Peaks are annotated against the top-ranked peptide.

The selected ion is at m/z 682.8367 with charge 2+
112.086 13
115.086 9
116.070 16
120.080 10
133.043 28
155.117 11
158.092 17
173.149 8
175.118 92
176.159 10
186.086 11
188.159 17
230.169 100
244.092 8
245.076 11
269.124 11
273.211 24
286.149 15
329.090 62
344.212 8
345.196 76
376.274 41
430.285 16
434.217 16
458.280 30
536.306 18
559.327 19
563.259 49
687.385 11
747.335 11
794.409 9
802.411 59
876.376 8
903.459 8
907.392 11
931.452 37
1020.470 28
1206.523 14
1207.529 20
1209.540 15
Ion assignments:
- y1, 175.118
- y3, 434.217
- y4, 563.259
- y7, 907.392
- y8, 1020.470
- b1, 345.196
- b2, 458.280
- b3, 559.327
- b4, 687.385
- b5, 802.411
- b6, 931.452
- y1-17, 158.092
- y2-17, 286.149
- a2, 430.285
- a6, 903.459
- int QD, 244.092
- int DE, 245.076
- imm R-17, 112.086
- cleaved tag, 230.169
Peptide: [+229.1629]-N[+0.9840]LTQDEMQR
Probability: 99%
PTMs: a TMT 6/10/11-plex tag on the N-terminus and deamidation on N1
Molecular formula: C52[13C]4H94N15[15N]O21S
Calculated monoisotopic mass: 1363.6605 Da
Precursor mass error: -1.2 ppm
Matched intensity: 63%
Backbone bonds with an ion: 7 of 8
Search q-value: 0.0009
Protein: Eukaryotic translation initiation factor 3 subunit A (EIF3A, Q14152)
Protein positions: 309-317
Protein's organism: Homo sapiens
Precursor neutral mass: 1363.659 Da

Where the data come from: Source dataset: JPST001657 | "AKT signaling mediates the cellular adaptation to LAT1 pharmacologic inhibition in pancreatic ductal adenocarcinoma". The sample was prepared from Homo sapiens. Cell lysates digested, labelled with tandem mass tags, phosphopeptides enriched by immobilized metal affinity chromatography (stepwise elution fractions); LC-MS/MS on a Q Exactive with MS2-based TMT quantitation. Sample conditions: strain: MIA PaCa-2; material: cells. The proteins underwent trypsin digestion. MS instrument: Q Exactive.